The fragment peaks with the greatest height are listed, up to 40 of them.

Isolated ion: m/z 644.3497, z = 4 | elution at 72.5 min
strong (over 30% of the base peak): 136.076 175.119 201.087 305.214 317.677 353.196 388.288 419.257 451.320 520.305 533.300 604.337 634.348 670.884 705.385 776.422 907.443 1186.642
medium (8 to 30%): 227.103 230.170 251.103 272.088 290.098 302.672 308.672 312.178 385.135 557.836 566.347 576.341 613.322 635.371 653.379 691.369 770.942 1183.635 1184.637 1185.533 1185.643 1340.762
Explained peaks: y1 (175.119); y2 (312.178); y6^2+ (557.836); y8 (1340.762); y8^2+ (670.884); y10^2+ (770.942); b1 (419.257); b2 (520.305); b3 (634.348); b4 (705.385); b5 (776.422); cleaved tag (305.214)
Proposed sequence: (tmtpro)-NTNAAEESLPEIQK(tmtpro)EHR (confident)
PTMs: a TMTpro tag on the N-terminus and a TMTpro tag on K14; Chemical formula: C97[13C]14H182N28[15N]4O37; Precursor mass error: +0.1 ppm; Backbone bonds with an ion: 10 of 16; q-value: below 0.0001; Organism: Homo sapiens; Residues the ladder does not order: S8-L9, P10-E11, I12-E15

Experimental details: Species sampled: Homo sapiens. Enzyme used for proteolysis: trypsin. Instrument used: Orbitrap Exploris 480. Fragmentation used: HCD.